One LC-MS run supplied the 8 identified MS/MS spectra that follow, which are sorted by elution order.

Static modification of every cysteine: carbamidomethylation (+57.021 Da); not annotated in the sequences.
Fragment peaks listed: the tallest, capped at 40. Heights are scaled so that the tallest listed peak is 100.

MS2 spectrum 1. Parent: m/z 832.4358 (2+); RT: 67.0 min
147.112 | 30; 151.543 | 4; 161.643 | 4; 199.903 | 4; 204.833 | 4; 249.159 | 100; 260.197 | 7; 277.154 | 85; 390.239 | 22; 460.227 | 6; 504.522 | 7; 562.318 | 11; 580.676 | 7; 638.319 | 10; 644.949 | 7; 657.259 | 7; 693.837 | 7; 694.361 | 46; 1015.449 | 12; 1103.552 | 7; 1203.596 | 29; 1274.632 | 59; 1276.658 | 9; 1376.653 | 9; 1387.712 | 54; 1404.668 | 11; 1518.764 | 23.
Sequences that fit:
#1 YIIAGTDRPDSNTLK, 0.90
Chemical formula: C72H118N20O25; Bond coverage: 6 of 14; From protein: Flavoprotein (B9G79_09110, A0A1Z3N8H5)
Marked peaks:
| m/z | ion |
|---|---|
| 147.11 | y(1) |
| 249.16 | a(2) |
| 260.20 | y(2) |
| 277.15 | b(2) |
| 390.24 | b(3) |
| 562.32 | y(5) |
| 693.84 | b(13)-H2O^2 |
| 694.36 | y(13)^2 |
| 1203.60 | y(11) |
| 1274.63 | y(12) |
| 1387.71 | y(13) |
| 1404.67 | b(13) |

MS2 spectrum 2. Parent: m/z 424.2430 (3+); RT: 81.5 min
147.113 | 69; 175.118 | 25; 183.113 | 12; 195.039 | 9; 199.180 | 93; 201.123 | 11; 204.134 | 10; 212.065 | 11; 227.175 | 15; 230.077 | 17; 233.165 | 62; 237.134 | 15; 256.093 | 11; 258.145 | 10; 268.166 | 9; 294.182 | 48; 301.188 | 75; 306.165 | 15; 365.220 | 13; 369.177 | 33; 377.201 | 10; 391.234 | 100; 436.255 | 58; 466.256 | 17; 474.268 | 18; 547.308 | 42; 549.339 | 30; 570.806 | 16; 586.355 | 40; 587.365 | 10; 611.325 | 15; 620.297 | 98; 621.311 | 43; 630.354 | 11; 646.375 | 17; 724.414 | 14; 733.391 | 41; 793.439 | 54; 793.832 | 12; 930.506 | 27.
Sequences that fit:
#1 IQVHFVGLTEK, 0.99
Chemical formula: C59H95N15O16; Bond coverage: 6 of 10; From protein: Response regulator (B9G79_01860, A0A1Z3N4J4)
Marked peaks:
| m/z | ion |
|---|---|
| 147.11 | y(1) |
| 237.13 | y(4)-NH3^2 |
| 258.15 | y(2)-H2O |
| 377.20 | y(3) |
| 547.31 | y(5) |
| 570.81 | y(10)-NH3^2 |
| 646.38 | y(6) |
| 724.41 | b(6) |
| 793.44 | y(7) |
| 930.51 | y(8) |

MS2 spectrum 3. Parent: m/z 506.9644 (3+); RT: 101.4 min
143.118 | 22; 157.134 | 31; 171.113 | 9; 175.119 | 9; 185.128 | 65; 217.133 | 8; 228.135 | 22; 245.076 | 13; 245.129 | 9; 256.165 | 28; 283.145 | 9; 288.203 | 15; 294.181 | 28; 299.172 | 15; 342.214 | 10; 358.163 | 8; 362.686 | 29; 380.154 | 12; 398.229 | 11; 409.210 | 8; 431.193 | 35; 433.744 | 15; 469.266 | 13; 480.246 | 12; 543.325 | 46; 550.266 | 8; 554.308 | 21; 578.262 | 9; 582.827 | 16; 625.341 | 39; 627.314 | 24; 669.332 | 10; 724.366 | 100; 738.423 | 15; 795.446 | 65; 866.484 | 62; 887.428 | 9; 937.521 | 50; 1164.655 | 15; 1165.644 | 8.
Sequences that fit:
#1 LAAVGGLAAGIAHEIR, 0.99
Chemical formula: C67H115N21O19; Bond coverage: 11 of 15
Marked peaks:
| m/z | ion |
|---|---|
| 143.12 | int(AV-CO) |
| 157.13 | a(2) |
| 171.11 | int(AV) |
| 175.12 | y(1) |
| 185.13 | b(2) |
| 228.14 | int(AVG) |
| 256.17 | b(3) |
| 288.20 | y(2) |
| 299.17 | int(AAVG) |
| 398.23 | y(7)^2 |
| 433.74 | y(8)^2 |
| 469.27 | y(9)^2 |
| 554.31 | y(4) |
| 582.83 | y(12)^2 |
| 625.34 | y(5) |
| 738.42 | y(6) |
| 795.45 | y(7) |
| 866.48 | y(8) |
| 937.52 | y(9) |
| 1164.66 | y(12) |

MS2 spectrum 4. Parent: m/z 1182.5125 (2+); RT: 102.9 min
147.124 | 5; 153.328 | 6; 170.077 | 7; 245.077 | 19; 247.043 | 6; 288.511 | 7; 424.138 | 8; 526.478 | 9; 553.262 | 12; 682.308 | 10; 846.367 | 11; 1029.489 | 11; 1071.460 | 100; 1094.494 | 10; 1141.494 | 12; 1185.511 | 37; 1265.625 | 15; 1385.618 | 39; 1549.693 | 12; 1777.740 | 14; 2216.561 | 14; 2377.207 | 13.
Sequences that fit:
#1 EDIQTDNYSLNPEYEYDQK, 0.90
Chemical formula: C102H146N24O41; Bond coverage: 7 of 18
Marked peaks:
| m/z | ion |
|---|---|
| 245.08 | b(2) |
| 553.26 | y(4) |
| 682.31 | y(5) |
| 1071.46 | y(8) |
| 1185.51 | y(9) |
| 1385.62 | y(11) |
| 1777.74 | y(14) |

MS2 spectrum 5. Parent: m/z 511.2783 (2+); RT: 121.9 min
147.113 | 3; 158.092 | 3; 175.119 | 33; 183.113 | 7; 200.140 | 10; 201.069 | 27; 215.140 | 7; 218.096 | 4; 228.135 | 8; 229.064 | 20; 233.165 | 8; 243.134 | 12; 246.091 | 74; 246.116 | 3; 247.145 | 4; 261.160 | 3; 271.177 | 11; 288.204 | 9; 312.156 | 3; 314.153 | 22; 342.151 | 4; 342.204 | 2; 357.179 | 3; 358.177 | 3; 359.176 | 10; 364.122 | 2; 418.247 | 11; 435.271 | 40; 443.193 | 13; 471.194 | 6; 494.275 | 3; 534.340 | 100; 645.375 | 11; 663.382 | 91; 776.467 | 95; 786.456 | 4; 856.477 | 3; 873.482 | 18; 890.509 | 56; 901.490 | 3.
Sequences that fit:
#1 MNLEVFLR, 0.99
Chemical formula: C46H76N12O12S; Bond coverage: 7 of 7; From protein: Alpha/beta hydrolase (B9G79_00020, A0A1Z3N3L0)
Marked peaks:
| m/z | ion |
|---|---|
| 158.09 | y(1)-NH3 |
| 175.12 | y(1) |
| 200.14 | int(NL-CO) |
| 215.14 | int(LE-CO) |
| 218.10 | a(2) |
| 228.14 | int(NL) |
| 229.06 | b(2)-NH3 |
| 233.17 | int(FL-CO) |
| 243.13 | int(LE) |
| 246.09 | b(2) |
| 247.15 | int(VF) |
| 261.16 | int(FL) |
| 271.18 | y(2)-NH3 |
| 288.20 | y(2) |
| 342.15 | b(3)-NH3 |
| 342.20 | int(LEV) |
| 357.18 | int(NLE) |
| 359.18 | b(3) |
| 418.25 | y(3)-NH3 |
| 435.27 | y(3) |
| 471.19 | b(4)-NH3 |
| 534.34 | y(4) |
| 645.38 | y(5)-H2O |
| 663.38 | y(5) |
| 776.47 | y(6) |
| 873.48 | y(7)-NH3 |
| 890.51 | y(7) |

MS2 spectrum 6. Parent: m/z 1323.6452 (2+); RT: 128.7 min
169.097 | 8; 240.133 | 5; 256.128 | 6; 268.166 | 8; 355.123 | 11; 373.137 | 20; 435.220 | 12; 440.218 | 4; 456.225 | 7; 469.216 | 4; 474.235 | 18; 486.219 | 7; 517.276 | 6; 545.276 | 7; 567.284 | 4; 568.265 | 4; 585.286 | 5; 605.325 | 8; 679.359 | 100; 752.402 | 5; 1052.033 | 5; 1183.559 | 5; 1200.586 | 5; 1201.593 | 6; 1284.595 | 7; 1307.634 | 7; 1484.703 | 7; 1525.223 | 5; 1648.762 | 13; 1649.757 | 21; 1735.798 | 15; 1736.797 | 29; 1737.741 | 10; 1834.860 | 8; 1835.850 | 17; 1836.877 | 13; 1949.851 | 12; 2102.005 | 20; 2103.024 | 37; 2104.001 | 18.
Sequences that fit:
#1 APASFAPAVVSPEDNGAASLDPLYMR, 0.90
Chemical formula: C117H180N30O38S; Bond coverage: 10 of 25; From protein: Uncharacterized protein (B9G79_17195, A0A1Z3NCH7)
Marked peaks:
| m/z | ion |
|---|---|
| 169.10 | b(2) |
| 240.13 | b(3) |
| 256.13 | int(PAS) |
| 268.17 | int(PAV) |
| 456.23 | b(5)-H2O |
| 469.22 | y(3) |
| 474.24 | b(5) |
| 517.28 | a(6) |
| 545.28 | b(6) |
| 679.36 | y(5) |
| 1307.63 | y(12) |
| 1648.76 | y(15) |
| 1649.76 | y(15) iso1 |
| 1735.80 | y(16) |
| 1736.80 | y(16) iso1 |
| 1834.86 | y(17) |
| 1835.85 | b(20)-NH3 |
| 2102.01 | y(20) |
| 2103.02 | y(20) iso1 |

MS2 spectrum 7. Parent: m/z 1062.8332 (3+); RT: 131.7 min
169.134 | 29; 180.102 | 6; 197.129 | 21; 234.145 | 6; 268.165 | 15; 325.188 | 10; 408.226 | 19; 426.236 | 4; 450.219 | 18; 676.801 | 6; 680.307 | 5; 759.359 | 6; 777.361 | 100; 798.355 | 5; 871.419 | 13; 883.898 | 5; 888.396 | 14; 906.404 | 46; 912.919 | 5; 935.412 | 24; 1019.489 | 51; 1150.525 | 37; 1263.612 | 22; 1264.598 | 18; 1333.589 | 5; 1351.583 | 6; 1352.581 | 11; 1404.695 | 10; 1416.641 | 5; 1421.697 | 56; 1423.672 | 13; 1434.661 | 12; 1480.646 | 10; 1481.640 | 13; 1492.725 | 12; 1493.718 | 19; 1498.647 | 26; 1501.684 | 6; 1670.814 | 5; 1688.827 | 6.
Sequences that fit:
#1 LM[Oxidation]DFGFHAPTMSFPVAGTLMIEPTESESK, 0.98
Chemical formula: C142H216N32O45S3; Bond coverage: 14 of 28; From protein: Glycine dehydrogenase (decarboxylating) (gcvP, Q6MPZ6)
Marked peaks:
| m/z | ion |
|---|---|
| 197.13 | b(2)-CH4SO |
| 234.15 | y(2) |
| 268.17 | int(PVA) |
| 325.19 | int(PVAG) |
| 426.24 | int(PVAGT) |
| 450.22 | y(4) |
| 680.31 | y(6) |
| 759.36 | y(7)-H2O |
| 777.36 | y(7) |
| 798.36 | b(14)^2 |
| 888.40 | y(8)-H2O |
| 906.40 | y(8) |
| 935.41 | b(8) |
| 1019.49 | y(9) |
| 1150.53 | y(10) |
| 1263.61 | y(11) |
| 1351.58 | b(12) |
| 1421.70 | y(13) |
| 1480.65 | b(13)-H2O |
| 1481.64 | b(13)-H2O iso1 |
| 1492.73 | y(14) |
| 1493.72 | y(14) iso1 |
| 1498.65 | b(13) |
| 1670.81 | y(16)-H2O |
| 1688.83 | y(16) |

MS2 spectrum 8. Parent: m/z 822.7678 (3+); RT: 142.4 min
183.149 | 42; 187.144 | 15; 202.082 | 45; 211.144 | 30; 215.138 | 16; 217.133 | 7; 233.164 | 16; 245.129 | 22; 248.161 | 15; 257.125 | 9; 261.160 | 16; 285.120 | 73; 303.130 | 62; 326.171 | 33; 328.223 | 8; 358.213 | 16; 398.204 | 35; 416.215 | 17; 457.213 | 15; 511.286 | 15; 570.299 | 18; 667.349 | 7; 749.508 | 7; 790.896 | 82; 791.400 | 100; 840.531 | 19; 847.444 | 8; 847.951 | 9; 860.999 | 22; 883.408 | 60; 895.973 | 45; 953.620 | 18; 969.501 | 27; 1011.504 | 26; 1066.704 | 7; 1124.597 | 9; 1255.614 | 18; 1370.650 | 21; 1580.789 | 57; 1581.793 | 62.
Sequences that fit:
#1 SNTILFPLPLDMIKPFMEMTK, 0.99
Chemical formula: C114H184N24O30S3; Bond coverage: 13 of 20; From protein: Band 7 protein (Bd2304, Q6MKS9)
Marked peaks:
| m/z | ion |
|---|---|
| 183.15 | int(PL-CO) |
| 187.14 | int(TI-CO) |
| 202.08 | b(2) |
| 211.14 | int(PL) |
| 215.14 | int(TI) |
| 217.13 | int(FP-CO) |
| 233.16 | int(LF-CO) |
| 245.13 | int(FP) |
| 248.16 | y(2) |
| 261.16 | int(LF) |
| 285.12 | b(3)-H2O |
| 303.13 | b(3) |
| 326.17 | int(PLD) |
| 328.22 | int(TIL) |
| 358.21 | int(LFP) |
| 398.20 | b(4)-H2O |
| 416.22 | b(4) |
| 457.21 | int(PLDM) |
| 511.29 | b(5)-H2O |
| 570.30 | int(PLDMI) |
| 667.35 | int(PLPLDM) |
| 790.90 | y(13)^2 |
| 791.40 | y(13)^2 iso1 |
| 847.44 | y(14)^2 |
| 847.95 | y(14)^2 iso1 |
| 883.41 | y(7) |
| 895.97 | y(15)^2 |
| 969.50 | y(16)^2 |
| 1011.50 | y(8) |
| 1124.60 | y(9) |
| 1255.61 | y(10) |
| 1370.65 | y(11) |
| 1580.79 | y(13) |
| 1581.79 | y(13) iso1 |

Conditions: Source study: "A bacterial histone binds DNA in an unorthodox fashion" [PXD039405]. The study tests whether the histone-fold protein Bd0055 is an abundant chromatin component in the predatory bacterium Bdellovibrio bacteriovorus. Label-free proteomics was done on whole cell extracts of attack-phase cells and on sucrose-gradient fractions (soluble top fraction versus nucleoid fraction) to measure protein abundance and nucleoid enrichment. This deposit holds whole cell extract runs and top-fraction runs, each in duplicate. Sample conditions: organism: Bdellovibrio bacteriovorus; material: cells; extract: whole cell extract; method: Q Exactive, HCD, 120 min gradient. Digestion of the proteins employed trypsin. For these spectra the fragmentation method was HCD.